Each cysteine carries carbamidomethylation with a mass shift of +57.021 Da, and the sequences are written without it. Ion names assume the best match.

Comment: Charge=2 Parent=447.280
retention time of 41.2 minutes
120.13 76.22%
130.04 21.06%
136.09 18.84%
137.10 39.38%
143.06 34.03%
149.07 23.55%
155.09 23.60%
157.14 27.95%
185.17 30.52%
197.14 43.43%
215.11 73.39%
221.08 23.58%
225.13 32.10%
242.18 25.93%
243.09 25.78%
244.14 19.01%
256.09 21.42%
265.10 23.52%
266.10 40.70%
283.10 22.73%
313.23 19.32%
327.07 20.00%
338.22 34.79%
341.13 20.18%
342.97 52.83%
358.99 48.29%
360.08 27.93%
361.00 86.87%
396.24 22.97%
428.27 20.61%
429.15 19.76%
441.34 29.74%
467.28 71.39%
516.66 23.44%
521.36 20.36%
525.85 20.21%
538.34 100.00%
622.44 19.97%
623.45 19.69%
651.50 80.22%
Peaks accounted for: 155.09 (y1), 283.10 (y2), 396.24 (y3), 467.28 (y4), 538.34 (y5), 651.50 (y6), 243.09 (b2), 137.10 (y1-H2O), 265.10 (y2-H2O), 225.13 (b2-H2O), 338.22 (b3-H2O), 215.11 (a2)
Candidates, best first: {"ELLAALQK[Label:13C(6)15N(2)]": "99%"}
Modifications: a heavy SILAC label on K8
Molecular formula: C34[13C]6H72N8[15N]2O12
Bonds covered: 6 of 7
Protein's organism: Homo sapiens
Precursor neutral mass: 892.545 Da
Residues the ladder does not order: E1-L2

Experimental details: Sample: Homo sapiens. Recorded for this sample: strain: HEK293 Flp-In T-REx; material: whole cell lysate; medium: SILAC DMEM high glucose with 10% dialyzed FBS; time: 72 h after siRNA transfection; silac mix: TRABD siRNA versus non-targeting siRNA. Digestion of the proteins employed trypsin. Acquired on Orbitrap Ascend with HCD. Fragments were measured at unit resolution, so match them within 0.5 m/z.